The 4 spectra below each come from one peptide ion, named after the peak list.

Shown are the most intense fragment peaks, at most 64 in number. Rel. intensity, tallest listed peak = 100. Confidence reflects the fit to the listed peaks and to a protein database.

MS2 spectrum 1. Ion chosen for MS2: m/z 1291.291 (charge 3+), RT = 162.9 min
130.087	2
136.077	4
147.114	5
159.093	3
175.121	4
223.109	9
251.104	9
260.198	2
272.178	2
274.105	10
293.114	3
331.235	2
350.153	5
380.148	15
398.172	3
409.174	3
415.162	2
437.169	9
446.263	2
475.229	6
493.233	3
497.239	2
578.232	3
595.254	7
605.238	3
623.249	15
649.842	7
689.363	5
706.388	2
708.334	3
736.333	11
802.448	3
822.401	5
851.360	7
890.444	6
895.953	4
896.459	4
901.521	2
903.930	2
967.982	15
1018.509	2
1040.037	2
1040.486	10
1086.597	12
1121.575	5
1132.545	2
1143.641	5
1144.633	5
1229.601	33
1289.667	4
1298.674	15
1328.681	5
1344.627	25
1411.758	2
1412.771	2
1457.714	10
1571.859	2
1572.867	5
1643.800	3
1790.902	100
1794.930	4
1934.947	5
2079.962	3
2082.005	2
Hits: {"VALDFENEMATAASSSSLEKSYELPDGQVITIGNER": "good, 90%"}
Mods: none | Monoisotopic mass: 3870.8469 Da
Fragment annotation: 175.121 (y1+ +R), 475.229 (y4+ +GNE), 689.363 (y6+ +TI), 802.448 (y7+ +I), 901.521 (y8+ +V), 1086.597 (y10+ +GQ), 1298.674 (y12+ +PD), 649.842 (y12++), 1411.758 (y13+ +L), 706.388 (y13++), 1790.902 (y16+ +SYE), 895.953 (y16++), 2082.005 (b20+), 380.148 (internal-SYE), 398.172 (internal-PDGQ), 493.233 (internal-SYEL), 497.239 (internal-PDGQV), 136.077 (imm Y), 896.459 (y16++ iso1), 1412.771 (y13+ iso1)

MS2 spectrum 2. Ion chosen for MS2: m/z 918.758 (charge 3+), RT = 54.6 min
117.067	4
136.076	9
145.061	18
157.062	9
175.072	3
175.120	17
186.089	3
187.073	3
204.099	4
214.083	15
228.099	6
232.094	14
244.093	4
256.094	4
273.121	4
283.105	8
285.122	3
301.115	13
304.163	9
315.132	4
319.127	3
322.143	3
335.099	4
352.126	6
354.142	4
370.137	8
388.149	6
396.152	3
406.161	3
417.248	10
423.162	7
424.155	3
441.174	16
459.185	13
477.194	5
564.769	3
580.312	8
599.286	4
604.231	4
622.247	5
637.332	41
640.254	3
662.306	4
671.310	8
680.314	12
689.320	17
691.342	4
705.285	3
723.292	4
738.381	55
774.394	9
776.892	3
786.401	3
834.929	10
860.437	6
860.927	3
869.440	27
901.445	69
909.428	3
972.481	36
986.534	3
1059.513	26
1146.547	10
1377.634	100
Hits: {"MVAHNYDRFSRSGSSSAYTGYIER": "good, 90%"}
Mods: none | Monoisotopic mass: 2753.2616 Da
Fragment annotation: 175.120 (y1+ +R), 304.163 (y2+ +E), 417.248 (y3+ +I), 580.312 (y4+ +Y), 637.332 (y5+ +G), 738.381 (y6+ +T), 901.445 (y7+ +Y), 972.481 (y8+ +A), 1059.513 (y9+ +S), 1146.547 (y10+ +S), 564.769 (y10-H2O++), 1377.634 (precursor++), 117.067 (internal-SG-CO), 145.061 (internal-SG), 157.062 (internal-SS-H2O), 175.072 (internal-SS), 214.083 (internal-SGS-H2O), 232.094 (internal-SGS), 319.127 (internal-SGSS), 322.143 (internal-SAY), 136.076 (imm Y)

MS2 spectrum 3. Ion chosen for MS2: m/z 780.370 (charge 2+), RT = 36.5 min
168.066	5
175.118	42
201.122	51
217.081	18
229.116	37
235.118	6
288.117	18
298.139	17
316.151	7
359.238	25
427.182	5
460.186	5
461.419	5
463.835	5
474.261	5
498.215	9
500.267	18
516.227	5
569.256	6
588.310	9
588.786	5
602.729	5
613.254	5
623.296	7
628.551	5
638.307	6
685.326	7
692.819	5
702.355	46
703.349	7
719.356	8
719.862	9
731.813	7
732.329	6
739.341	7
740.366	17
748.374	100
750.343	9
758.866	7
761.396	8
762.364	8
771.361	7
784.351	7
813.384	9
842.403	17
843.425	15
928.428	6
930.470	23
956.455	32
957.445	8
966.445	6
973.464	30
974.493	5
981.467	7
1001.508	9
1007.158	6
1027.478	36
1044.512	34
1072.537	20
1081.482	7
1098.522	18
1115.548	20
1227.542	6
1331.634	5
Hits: {"DLSEAANR(cit)NNDALR": "good, 85%"}
Mods: citrullination on R8 | Monoisotopic mass: 1558.7336 Da
Fragment annotation: 175.118 (y1+ +R), 359.238 (y3+ +AL), 474.261 (y4+ +D), 588.310 (y5+ +N), 702.355 (y6+ +N), 973.464 (y8+ +NR(cit)), 1044.512 (y9+ +A), 1115.548 (y10+ +A), 1331.634 (y12+ +SE), 229.116 (b2+ +DL), 316.151 (b3+ +S), 516.227 (b5+ +EA), 685.326 (y6-NH3+), 842.403 (y7-NH3+), 956.455 (y8-NH3+), 1027.478 (y9-NH3+), 1098.522 (y10-NH3+), 1227.542 (y11-NH3+), 298.139 (b3-H2O+), 427.182 (b4-H2O+), 498.215 (b5-H2O+), 569.256 (b6-H2O+), 201.122 (a2+), 771.361 (precursor-H2O++), 217.081 (internal-SE), 288.117 (internal-SEA)

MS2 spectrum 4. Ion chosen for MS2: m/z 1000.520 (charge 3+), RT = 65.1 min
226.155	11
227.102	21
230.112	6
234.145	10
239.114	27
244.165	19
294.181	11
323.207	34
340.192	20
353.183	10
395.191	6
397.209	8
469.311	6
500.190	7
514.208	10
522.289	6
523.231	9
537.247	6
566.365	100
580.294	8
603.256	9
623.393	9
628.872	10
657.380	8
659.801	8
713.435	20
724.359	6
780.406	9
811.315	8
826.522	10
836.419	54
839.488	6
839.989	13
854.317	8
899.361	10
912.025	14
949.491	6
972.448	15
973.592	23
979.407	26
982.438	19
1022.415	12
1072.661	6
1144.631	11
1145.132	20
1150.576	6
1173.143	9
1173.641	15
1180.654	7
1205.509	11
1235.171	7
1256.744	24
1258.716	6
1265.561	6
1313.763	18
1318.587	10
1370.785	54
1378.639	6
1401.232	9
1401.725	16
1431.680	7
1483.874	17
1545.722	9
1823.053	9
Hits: {"(carb)-TPPPC(cam)PRC(cam)PAPELLGGPSVFLFPPKPK": "good, 90%"}
Mods: carbamylation on the N-terminus, carbamidomethylation on C5 and carbamidomethylation on C8 | Monoisotopic mass: 2998.5561 Da
Fragment annotation: 244.165 (y2+ +PK), 469.311 (y4+ +PK), 566.365 (y5+ +P), 713.435 (y6+ +F), 826.522 (y7+ +L), 973.592 (y8+ +F), 1072.661 (y9+ +V), 1256.744 (y11+ +PS), 628.872 (y11++), 1313.763 (y12+ +G), 657.380 (y12++), 1370.785 (y13+ +G), 1483.874 (y14+ +L), 1823.053 (y17+ +PEL), 912.025 (y17++), 226.155 (y2-H2O+), 1145.132 (y21-H2O++), 323.207 (internal-PPK), 395.191 (internal-PAPE)

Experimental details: Sample from Homo sapiens. For these spectra the fragmentation method was HCD.